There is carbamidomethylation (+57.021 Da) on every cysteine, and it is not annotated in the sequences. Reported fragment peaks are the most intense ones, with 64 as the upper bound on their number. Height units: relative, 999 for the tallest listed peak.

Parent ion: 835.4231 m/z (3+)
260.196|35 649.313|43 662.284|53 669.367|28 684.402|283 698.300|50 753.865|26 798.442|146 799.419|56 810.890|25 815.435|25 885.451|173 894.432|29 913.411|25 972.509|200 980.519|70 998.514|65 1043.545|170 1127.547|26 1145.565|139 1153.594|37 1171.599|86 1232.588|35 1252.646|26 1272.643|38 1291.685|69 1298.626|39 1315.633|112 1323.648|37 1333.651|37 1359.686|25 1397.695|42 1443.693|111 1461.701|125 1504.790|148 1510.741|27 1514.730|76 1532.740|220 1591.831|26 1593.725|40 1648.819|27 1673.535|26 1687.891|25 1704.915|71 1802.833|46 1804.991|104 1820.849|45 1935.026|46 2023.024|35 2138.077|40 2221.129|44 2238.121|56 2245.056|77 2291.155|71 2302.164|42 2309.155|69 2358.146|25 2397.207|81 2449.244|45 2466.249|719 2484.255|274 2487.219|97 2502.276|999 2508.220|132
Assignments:
- y6, 684.402
- b14, 1532.740
- y9, 972.509
- b8, 885.451
- y10, 1043.545
- y7, 798.442
- b10, 1145.565
- b13, 1461.701
- b12-H2O, 1315.633
- b13-H2O, 1443.693
- y11, 1171.599
- b21, 2245.056
- b14-H2O, 1514.730
- b9-H2O, 980.519
- b9, 998.514
- b17-H2O, 1802.833
- b17, 1820.849
- b13-CH4SO, 1397.695
- y12, 1272.643
- y11-H2O, 1153.594
- b12, 1333.651
- y2, 260.196
- b11, 1232.588
- b6, 669.367
- b10-H2O, 1127.547
- y14²⁺, 753.865
- b22, 2358.146
- y13, 1359.686
Peptide call: LAHSLFESIM[+15.9949]STQASSNPNNVLK (99%)
Modified residues: oxidation on M10; Elemental formula: C107H174N30O37S; Calculated mass: 2503.2377 Da; Error: +3.9 ppm; Share of listed intensity explained: 40%; Protein match: Phosphoribosylformylglycinamidine synthase (Pfas, Q5SUR0); Location: 246-268; Organism: Mus musculus; Precursor neutral mass: 2503.247 Da; Order not shown by the fragments: L1-F6, E7-S8, P18-V21

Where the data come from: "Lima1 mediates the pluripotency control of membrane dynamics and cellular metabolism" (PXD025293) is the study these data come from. Sampled organism(s): Mus musculus. The study examines the role of Lima1 in mouse embryos and pluripotent stem cells, including its control by the naive pluripotency circuit and its function in membrane blebbing and mitochondrial energetics. This proteomics dataset identifies potential Lima1 interactors by proximity-dependent biotinylation followed by enrichment of biotinylated peptides. Recorded for this sample: treatment: proximity-dependent biotinylation of Lima1 interactors; extract: anti-biotin antibody enrichment of biotinylated peptides. Cleavage enzyme: trypsin. The instrument was timsTOF Pro. Fragments with a clear isotope pattern were recalculated as singly charged ions.